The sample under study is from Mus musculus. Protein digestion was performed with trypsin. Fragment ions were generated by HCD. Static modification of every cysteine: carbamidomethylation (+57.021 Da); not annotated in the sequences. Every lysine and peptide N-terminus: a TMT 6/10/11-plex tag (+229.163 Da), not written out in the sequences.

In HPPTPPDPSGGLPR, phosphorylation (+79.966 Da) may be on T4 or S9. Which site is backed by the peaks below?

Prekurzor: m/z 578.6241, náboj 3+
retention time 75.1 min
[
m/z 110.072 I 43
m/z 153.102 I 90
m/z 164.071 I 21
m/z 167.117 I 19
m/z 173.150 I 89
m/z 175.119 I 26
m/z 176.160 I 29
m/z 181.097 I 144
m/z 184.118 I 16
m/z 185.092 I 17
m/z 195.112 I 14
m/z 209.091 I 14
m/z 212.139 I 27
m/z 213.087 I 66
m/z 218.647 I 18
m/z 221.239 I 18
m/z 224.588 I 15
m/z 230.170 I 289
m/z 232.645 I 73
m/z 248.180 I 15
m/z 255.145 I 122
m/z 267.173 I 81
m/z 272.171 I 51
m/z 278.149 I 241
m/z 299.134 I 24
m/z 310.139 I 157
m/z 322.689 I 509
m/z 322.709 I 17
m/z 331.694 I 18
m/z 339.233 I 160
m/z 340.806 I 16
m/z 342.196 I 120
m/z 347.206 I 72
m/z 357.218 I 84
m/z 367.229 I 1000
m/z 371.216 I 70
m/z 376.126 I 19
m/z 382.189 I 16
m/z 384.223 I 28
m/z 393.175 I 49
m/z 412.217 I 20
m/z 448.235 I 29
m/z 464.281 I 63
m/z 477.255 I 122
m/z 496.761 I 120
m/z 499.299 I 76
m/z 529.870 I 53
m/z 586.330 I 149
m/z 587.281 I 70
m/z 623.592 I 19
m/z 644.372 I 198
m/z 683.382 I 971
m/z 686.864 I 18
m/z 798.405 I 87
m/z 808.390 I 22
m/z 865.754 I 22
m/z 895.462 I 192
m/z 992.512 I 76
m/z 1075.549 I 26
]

The site of modification is T4; the peptide is HPPT(ph)PPDPSGGLPR. The ion evidence from y6+ at 586.330, y7+ at 683.382 and y9+ at 895.462 matches a modified T4 and not a modification on S9.

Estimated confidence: near certain
Labelled peaks: 175.119 [y1+], 272.171 [y2+], 499.299 [y5+], 586.330 [y6+], 683.382 [y7+], 342.196 [y7++], 798.405 [y8+], 895.462 [y9+], 448.235 [y9++], 992.512 [y10+], 496.761 [y10++], 367.229 [b1+], 184.118 [b1++], 464.281 [b2+], 232.645 [b2++], 255.145 [y2-NH3+], 1075.549 [y11-H3PO4+], 644.372 [b4-H3PO4+], 322.689 [b4-H3PO4++], 371.216 [b5-H3PO4++], 477.255 [b7-H3PO4++], 339.233 [a1+], 167.117 [internal PP-CO], 185.092 [internal PS], 195.112 [internal PP], 213.087 [internal PD], 299.134 [internal PSGG], 310.139 [internal PPD], 376.126 [internal PPT(ph)], 412.217 [internal PSGGL], 110.072 [H immonium], 230.170 [tag ion]